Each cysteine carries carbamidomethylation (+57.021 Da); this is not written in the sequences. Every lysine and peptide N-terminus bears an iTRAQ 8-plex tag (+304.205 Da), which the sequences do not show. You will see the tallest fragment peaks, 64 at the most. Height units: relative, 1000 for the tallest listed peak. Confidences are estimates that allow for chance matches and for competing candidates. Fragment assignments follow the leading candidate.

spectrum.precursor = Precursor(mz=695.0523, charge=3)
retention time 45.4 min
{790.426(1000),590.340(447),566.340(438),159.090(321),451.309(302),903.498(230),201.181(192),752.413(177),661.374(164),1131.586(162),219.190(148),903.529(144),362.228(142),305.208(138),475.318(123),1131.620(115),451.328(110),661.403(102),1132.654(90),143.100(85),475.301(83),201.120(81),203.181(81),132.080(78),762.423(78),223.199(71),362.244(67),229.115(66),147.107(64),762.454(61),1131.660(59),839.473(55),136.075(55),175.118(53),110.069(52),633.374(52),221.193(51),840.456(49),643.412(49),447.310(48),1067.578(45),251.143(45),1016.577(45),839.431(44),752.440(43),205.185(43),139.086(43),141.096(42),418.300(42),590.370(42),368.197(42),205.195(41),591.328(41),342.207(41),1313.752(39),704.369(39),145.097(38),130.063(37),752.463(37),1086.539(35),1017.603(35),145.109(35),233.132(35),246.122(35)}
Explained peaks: 159.090 imm. W, 201.120 internal LS, 229.115 internal LD, 305.208 intact tag, 362.228 b1, 368.197 y3-NH3^2+, 451.309 y1, 475.318 b2, 566.340 y2, 590.340 b3, 661.374 b4, 752.413 y3, 762.423 a5, 790.426 b5, 839.473 y4, 903.498 b6, 1016.577 b7, 1067.578 y6, 1131.620 b8
Call: GLDAELLDLSWN(+0.98)K, 99%
PTMs: deamidation on N12
Theoretical neutral mass: 2082.1458 Da
Error: -5.2 ppm
Intensity explained: 59%
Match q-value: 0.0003
Observed mass: 2082.135 Da
Residues the ladder does not order: none

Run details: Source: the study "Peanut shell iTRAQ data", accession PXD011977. The sample originates from Arachis hypogaea. Experimental condition: run type: fraction series; material: shell; extract: high-pH reversed-phase peptide fraction; itraq channels: mixed treatment conditions. Digestion protease: trypsin. Which instrument? TripleTOF 5600.